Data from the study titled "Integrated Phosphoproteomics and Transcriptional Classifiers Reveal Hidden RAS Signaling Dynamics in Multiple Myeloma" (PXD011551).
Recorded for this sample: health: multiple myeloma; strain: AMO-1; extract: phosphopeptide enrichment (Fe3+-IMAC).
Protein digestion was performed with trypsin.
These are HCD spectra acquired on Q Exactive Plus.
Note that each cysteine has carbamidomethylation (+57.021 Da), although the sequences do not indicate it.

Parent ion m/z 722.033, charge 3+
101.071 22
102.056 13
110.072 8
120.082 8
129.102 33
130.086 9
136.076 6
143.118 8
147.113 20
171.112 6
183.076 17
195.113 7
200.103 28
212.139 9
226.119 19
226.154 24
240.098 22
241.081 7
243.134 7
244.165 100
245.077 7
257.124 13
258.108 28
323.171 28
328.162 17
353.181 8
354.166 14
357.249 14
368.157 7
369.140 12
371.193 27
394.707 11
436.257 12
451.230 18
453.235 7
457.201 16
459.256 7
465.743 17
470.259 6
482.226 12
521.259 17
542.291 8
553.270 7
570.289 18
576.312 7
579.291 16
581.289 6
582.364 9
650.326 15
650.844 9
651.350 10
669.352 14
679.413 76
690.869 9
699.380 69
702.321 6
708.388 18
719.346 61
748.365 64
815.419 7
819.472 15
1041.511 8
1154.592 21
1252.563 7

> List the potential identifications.
AQQELVPPQQQAS(ph)PPQLPK (prob. 99%)

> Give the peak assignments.
244.17 (y2); 679.41 (y6); 699.38 (y13-H3PO4++); 748.37 (y13++); 129.10 (y1-H2O); 323.17 (internal PPQ); 258.11 (internal QE); 200.10 (b2); 371.19 (internal QEL); 226.15 (y2-H2O); 101.07 (Q immonium); 240.10 (internal QE-H2O); 147.11 (y1); 226.12 (internal PQ); 451.23 (internal PPQQ); 570.29 (b5); 328.16 (b3); 183.08 (b2-NH3); 579.29 (internal PPQQQ); 457.20 (b4); 650.33 (internal PPQQQA); 819.47 (y8-H3PO4); 669.35 (b6); 357.25 (y3); 257.12 (internal QQ); 102.06 (E immonium); 436.26 (internal PPQL); 651.35 (b6-H2O); 130.09 (y1-NH3); 582.36 (y5); 542.29 (a5); 353.18 (internal QEL-H2O); 553.27 (internal PQQQA); 243.13 (internal EL); 195.11 (internal PP); 470.26 (internal QELV)

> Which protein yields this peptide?
Protein transport protein Sec16A (SEC16A, O15027), residues 1057 to 1075.

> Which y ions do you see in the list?
y1, y2, y3, y5, y6 and y13.

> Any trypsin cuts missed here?
None.

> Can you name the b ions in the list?
b2, b3, b4, b5 and b6.